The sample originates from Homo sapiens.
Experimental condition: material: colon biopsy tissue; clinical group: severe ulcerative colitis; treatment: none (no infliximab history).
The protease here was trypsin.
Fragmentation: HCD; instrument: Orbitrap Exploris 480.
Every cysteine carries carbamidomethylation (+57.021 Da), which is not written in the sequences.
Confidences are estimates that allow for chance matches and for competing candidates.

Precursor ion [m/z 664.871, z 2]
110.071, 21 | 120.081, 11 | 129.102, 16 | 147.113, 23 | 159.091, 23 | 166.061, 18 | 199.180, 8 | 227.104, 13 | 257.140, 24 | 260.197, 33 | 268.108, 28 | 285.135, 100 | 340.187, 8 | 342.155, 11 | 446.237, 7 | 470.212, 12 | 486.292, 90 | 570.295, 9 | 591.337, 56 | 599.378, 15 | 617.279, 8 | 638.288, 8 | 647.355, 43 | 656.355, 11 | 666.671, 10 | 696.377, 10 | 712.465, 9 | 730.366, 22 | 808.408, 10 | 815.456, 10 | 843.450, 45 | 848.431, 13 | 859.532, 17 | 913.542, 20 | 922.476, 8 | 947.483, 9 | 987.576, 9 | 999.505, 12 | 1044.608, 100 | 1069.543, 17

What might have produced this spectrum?
* FHGQFLLPELK (prob. 99%)

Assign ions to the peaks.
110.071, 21 [H immonium] | 120.081, 11 [F immonium] | 129.102, 16 [y1-18] | 147.113, 23 [y1] | 159.091, 23 [unassigned] | 166.061, 18 [unassigned] | 199.180, 8 [unassigned] | 227.104, 13 [int PE] | 257.140, 24 [a2] | 260.197, 33 [y2] | 268.108, 28 [unassigned] | 285.135, 100 [b2] | 340.187, 8 [int LPE] | 342.155, 11 [b3] | 446.237, 7 [int GQFL] | 470.212, 12 [b4] | 486.292, 90 [y4] | 570.295, 9 [unassigned] | 591.337, 56 [y10^2+] | 599.378, 15 [y5] | 617.279, 8 [b5] | 638.288, 8 [unassigned] | 647.355, 43 [unassigned] | 656.355, 11 [prec-17^2+] | 666.671, 10 [unassigned] | 696.377, 10 [unassigned] | 712.465, 9 [y6] | 730.366, 22 [b6] | 808.408, 10 [unassigned] | 815.456, 10 [a7] | 843.450, 45 [b7] | 848.431, 13 [unassigned] | 859.532, 17 [y7] | 913.542, 20 [unassigned] | 922.476, 8 [unassigned] | 947.483, 9 [unassigned] | 987.576, 9 [y8] | 999.505, 12 [unassigned] | 1044.608, 100 [y9] | 1069.543, 17 [b9]

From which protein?
FYVE, RhoGEF and PH domain-containing protein 3 (FGD3, Q5JSP0), residues 210 to 220.

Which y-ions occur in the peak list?
y1, y2, y4, y5, y6, y7, y8, y9 and y10.

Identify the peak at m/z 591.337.
Ion: y10^2+. m/z: 591.337. Corresponds to the last 10 residues (HGQFLLPELK), charge 2+.

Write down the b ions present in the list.
b2, b3, b4, b5, b6, b7 and b9.